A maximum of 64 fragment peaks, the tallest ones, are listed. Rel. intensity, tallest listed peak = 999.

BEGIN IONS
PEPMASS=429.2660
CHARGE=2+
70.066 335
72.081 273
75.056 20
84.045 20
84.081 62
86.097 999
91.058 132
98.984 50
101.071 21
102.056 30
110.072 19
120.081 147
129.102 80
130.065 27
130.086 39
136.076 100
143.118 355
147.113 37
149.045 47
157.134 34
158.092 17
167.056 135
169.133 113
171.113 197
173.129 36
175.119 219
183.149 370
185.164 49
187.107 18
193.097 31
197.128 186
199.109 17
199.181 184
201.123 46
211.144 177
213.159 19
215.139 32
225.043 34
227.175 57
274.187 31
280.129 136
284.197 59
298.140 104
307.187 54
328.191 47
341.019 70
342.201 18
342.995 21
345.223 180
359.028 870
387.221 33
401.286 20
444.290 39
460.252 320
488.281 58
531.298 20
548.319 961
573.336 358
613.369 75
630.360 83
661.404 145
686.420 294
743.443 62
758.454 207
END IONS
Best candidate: VPLPYLR
P(correct): 75%
Lower-ranked matches: LGLEVGLR picked at isotope +1, 10%
Another sequence also explains some of the peaks.
Interpreted peaks, assuming the first: imm P at 70.07, imm V at 72.08, imm L/I at 86.10, imm Y at 136.08, y_1-NH3 at 158.09, a_2 at 169.13, y_1 at 175.12, b_2 at 197.13, y_4 at 548.32, y_5 at 661.40, y_6 at 758.45

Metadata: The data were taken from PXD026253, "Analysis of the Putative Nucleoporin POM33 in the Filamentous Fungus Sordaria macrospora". The sample was obtained from Sordaria macrospora. Sample details: material: mycelium; medium: biomalt maize medium (BMM), liquid; time: 3 days growth; extract: anti-TagRFP-T pulldown, in-gel tryptic digest. The protein sample was treated with trypsin for digestion. MS/MS acquired on Q Exactive HF. Charge deconvolution was applied to those fragments whose charge was readable.